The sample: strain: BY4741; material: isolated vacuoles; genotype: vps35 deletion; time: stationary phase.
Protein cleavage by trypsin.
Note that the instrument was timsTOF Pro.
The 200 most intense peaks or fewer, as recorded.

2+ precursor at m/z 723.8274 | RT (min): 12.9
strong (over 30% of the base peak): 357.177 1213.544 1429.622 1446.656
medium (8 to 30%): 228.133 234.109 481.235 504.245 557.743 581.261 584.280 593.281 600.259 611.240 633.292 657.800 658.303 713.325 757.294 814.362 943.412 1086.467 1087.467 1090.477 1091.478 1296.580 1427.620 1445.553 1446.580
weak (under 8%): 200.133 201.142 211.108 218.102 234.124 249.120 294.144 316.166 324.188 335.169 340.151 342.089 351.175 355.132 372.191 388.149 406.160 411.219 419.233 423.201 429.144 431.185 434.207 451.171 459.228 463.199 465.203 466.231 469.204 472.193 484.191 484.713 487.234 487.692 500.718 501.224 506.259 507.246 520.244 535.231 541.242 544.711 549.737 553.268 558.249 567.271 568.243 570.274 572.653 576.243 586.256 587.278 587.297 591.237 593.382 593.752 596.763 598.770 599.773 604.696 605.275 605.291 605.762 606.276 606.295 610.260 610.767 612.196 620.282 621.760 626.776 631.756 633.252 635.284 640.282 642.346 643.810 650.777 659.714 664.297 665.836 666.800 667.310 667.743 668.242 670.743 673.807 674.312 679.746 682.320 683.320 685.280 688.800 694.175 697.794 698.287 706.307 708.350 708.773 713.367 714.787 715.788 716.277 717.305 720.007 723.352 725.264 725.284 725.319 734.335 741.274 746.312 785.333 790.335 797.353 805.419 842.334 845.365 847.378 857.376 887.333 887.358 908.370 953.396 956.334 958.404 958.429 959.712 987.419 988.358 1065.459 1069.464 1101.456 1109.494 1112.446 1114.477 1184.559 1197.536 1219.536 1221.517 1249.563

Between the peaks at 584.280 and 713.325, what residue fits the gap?
That is a gap of 129.045, so it matches glutamate (E) (residue mass 129.043).

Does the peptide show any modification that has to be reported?
Nope.

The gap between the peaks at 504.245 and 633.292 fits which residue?
The interval measures 129.047 and matches glutamate (E), residue mass 129.043.

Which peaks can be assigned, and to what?
211.108 [b2-NH3] | 228.133 [b2] | 234.109 [y2] | 340.151 [b3-NH3] | 351.175 [internal HNV] | 357.177 [b3] | 388.149 [internal EFE-H2O] | 406.160 [internal EFE] | 463.199 [y8-H2O^2] | 500.718 [b8^2] | 501.224 [b8^2 iso1] | 504.245 [b4] | 557.743 [b9^2] | 558.249 [b9^2 iso1] | 584.280 [y5] | 598.770 [b10-NH3^2] | 605.291 [a5] | 610.260 [y10^2] | 633.292 [b5] | 657.800 [b11^2] | 658.303 [b11^2 iso1] | 666.800 [y11^2] | 713.325 [y6] | 717.305 [b6-NH3] | 734.335 [b6] | 797.353 [y7-NH3] | 814.362 [y7] | 845.365 [b7-H2O] | 943.412 [y8] | 1090.477 [y9] | 1091.478 [y9 iso1] | 1114.477 [b9] | 1213.544 [b10] | 1219.536 [y10] | 1296.580 [b11-H2O] | 1446.656 [precursor]

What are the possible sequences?
NLEFETEHNVTN - 99%

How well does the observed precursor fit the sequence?
Calc. m/z 723.8284, error -1.4 ppm.

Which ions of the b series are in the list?
b2, b3, b4, b5, b6, b8, b9, b10 and b11.